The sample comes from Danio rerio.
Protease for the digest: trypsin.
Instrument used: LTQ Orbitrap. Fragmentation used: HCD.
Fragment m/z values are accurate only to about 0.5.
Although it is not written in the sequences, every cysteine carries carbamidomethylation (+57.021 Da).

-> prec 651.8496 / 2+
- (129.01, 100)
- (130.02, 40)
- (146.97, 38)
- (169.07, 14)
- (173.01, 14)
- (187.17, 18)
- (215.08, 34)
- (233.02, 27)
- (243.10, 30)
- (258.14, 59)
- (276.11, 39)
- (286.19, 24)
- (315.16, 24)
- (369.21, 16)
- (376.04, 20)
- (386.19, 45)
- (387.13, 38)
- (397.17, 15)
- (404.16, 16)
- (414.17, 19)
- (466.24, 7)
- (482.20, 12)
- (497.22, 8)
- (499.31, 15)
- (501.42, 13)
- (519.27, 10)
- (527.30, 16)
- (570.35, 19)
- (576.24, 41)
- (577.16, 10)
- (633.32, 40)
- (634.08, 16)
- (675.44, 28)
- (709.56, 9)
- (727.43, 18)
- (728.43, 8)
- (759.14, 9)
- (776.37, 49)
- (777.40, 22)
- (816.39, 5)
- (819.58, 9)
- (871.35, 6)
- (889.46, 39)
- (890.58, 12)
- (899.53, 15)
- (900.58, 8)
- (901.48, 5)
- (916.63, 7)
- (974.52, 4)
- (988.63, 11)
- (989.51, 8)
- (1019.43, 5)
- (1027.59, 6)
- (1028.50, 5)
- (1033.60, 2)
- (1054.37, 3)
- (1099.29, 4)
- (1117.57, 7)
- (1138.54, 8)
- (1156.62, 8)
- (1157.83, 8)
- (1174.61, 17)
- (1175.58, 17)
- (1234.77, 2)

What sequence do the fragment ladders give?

The uncharged mass of the precursor at m/z 651.8496 (2+) is 1301.685 Da.

Start at 19.018 (water plus a proton) and follow the y series from the C-terminus:
y1 146.97: +127.95 = K/Q
y2 276.11: +129.14 = E
y3 404.16: +128.05 = K/Q
y4 519.27: +115.11 = D
y5 576.24: +56.97 = G
y6 675.44: +99.20 = V
y7 776.37: +100.93 = T
y8 889.46: +113.09 = L/I
y9 988.63: +99.17 = V
y10 1117.57: +128.94 = E
y11 1174.61: +57.04 = G
Last y ion to MH+: 128.08 = K/Q

b-ion series, N-terminus onward, starting at 1.007 (a proton):
b(n) 315.16: +314.15 = a gap consistent with K/Q + W
b(n) 414.17: +99.01 = V
b(n) 527.30: +113.13 = L/I
b(n) 727.43: +200.13 = a gap consistent with A + E, or L/I + S, or T + V
b(n) 899.53: +172.10 = a gap consistent with A + T, or D + G
b(n) 1027.59: +128.06 = K/Q
Remaining mass between the last b ion and MH+ - H2O: 257.09 = a gap consistent with A + W, or C(+57.02) + P, or E + K/Q, or R + T

matched_peptide = KGEVITVGDQEK; calculated_mass = 1301.683 Da. Telling L from I or K from Q takes more than these masses.

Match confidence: 0.99
Labelled peaks:
y1-H2O: 129.01
y1: 146.97
b2-NH3: 169.07
y2-H2O: 258.14
y2: 276.11
b3: 315.16
a4 or y3-H2O: 386.19
b4-NH3: 397.17
y3: 404.16
b4: 414.17
a5: 499.31
y4: 519.27
b5: 527.30
y5: 576.24
y5 isotope: 577.16
y6: 675.44
b7: 727.43
b7 isotope: 728.43
y7: 776.37
y7 isotope: 777.40
y8-H2O: 871.35
y8: 889.46
y8 isotope: 890.58
b9: 899.53
b9 isotope: 900.58
y9: 988.63
y9 isotope: 989.51
b10: 1027.59
b10 isotope: 1028.50
y10: 1117.57
b11-H2O: 1138.54
y11: 1174.61